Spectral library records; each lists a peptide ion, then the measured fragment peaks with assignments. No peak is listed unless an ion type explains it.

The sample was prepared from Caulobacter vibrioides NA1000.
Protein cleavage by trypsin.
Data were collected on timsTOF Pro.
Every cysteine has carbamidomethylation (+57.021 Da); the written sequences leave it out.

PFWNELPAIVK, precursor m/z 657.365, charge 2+
<pre>
217.130|193 (a2)
245.128|198 (b2)
246.182|74 (y2)
282.179|178 (internal-LPA)
340.188|25 (internal-ELP)
357.174|59 (internal-NEL)
359.260|42 (y3)
430.170|91 (internal-WNE)
430.302|33 (y4)
431.206|90 (b3)
448.197|28 (internal-FWN)
526.789|60 (y9-17^2)
527.353|421 (y5)
528.221|92 (b4-17)
535.303|25 (y9^2)
543.253|110 (internal-WNEL)
545.261|31 (b4)
577.243|39 (internal-FWNE)
608.829|49 (y10^2)
640.441|147 (y6)
769.478|250 (y7)
787.371|244 (b6)
883.517|337 (y8)
938.459|34 (b8-17)
955.475|159 (b8)
1052.579|23 (y9-17)
1068.556|60 (b9)
1069.593|421 (y9)
1199.631|136 (y10-17)
1216.681|184 (y10)
1313.721|1000 (parent)
</pre>
How sure: 0.99

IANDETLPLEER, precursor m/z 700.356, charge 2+
<pre>
245.079|28 (internal-DE)
299.174|24 (b3)
304.159|88 (y2)
359.122|35 (internal-NDE)
397.176|20 (b4-17)
414.200|88 (b4)
430.155|55 (internal-ANDE)
433.207|23 (y3)
525.229|29 (b5-18)
543.245|89 (b5)
546.287|31 (y4)
626.281|112 (b6-18)
626.312|35 (y5-17)
627.263|78 (b6-17)
634.818|17 (y11-18^2)
643.340|1000 (y5)
644.290|28 (b6)
729.374|22 (a7)
740.348|84 (b7-17)
756.423|300 (y6)
757.373|54 (b7)
857.473|246 (y7)
968.507|18 (y8-18)
969.501|19 (y8-17)
986.511|36 (y8)
1101.544|33 (y9)
1215.579|40 (y10)
1286.618|198 (y11)
1399.706|261 (parent)
</pre>
How sure: 0.99

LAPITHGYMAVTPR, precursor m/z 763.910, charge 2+
<pre>
255.144|11 (y2-17)
282.178|24 (b3)
312.191|48 (internal-PIT)
373.220|48 (y3)
472.285|13 (y4)
478.299|14 (b5-18)
496.319|16 (b5)
543.322|34 (y5)
558.264|10 (y10-17^2)
615.367|24 (b6-18)
633.371|29 (b6)
662.843|39 (y12-18^2)
669.336|16 (internal-PITHGY)
674.361|51 (y6)
690.386|21 (b7)
707.370|46 (y13^2)
707.868|69 (y13^2 M+1)
837.428|65 (y7)
894.451|220 (y8)
1031.511|218 (y9)
1132.556|141 (y10)
1133.563|155 (y10 M+1)
1245.637|26 (y11)
1342.694|10 (y12)
1526.814|1000 (parent)
</pre>
How sure: 0.99

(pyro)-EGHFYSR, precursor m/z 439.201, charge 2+
<pre>
245.122|60 (y2-17)
257.141|28 (internal-HF-28)
262.150|94 (y2)
278.123|274 (a3)
283.142|34 (internal-FY-28)
285.131|36 (internal-HF)
306.118|352 (b3)
311.138|17 (internal-FY)
407.202|34 (y3-18)
408.185|78 (y3-17)
425.192|241 (a4)
425.214|620 (y3)
453.187|94 (b4)
572.281|1000 (y4)
588.252|46 (a5)
616.251|37 (b5)
703.284|13 (b6)
709.339|149 (y5)
766.356|13 (y6)
877.392|281 (parent)
</pre>
How sure: 0.90

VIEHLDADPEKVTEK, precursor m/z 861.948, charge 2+
<pre>
377.207|15 (y3)
476.271|24 (y4)
479.265|61 (b4)
592.339|17 (b5)
673.849|23 (b12^2)
691.364|38 (y12^2)
707.368|55 (b6)
778.403|13 (b7)
812.422|16 (y14^2)
830.466|75 (y7)
893.435|54 (b8)
945.488|25 (y8)
1131.560|27 (y10)
1722.893|1000 (parent)
</pre>
How sure: 0.99